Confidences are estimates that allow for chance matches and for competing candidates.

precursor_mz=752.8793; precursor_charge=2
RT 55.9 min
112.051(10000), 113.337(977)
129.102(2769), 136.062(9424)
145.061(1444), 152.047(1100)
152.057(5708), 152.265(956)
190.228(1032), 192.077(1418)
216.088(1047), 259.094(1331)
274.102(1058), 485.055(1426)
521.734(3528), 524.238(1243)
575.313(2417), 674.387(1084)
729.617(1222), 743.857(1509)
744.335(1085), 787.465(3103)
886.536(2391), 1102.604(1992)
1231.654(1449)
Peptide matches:
- SGEESEVLVADKNK [confident]
Modified residues: none | Chemical formula: C62H105N17O26 | Calculated monoisotopic mass: 1503.7417 Da | Error: +1.6 ppm | Intensity explained: 29% | Cleavages seen: 7 of 13 | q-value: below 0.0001
Marked peaks:
787.465  y7
129.102  y1-H2O
575.313  y5
886.536  y8
1102.604  y10
1231.654  y11
145.061  b2
674.387  y6
274.102  b3

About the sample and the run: The sample material stems from Staphylococcus aureus. Sample details: material: cytoplasmic proteins; method: label-free nanoLC-MS/MS. Proteins were digested with trypsin.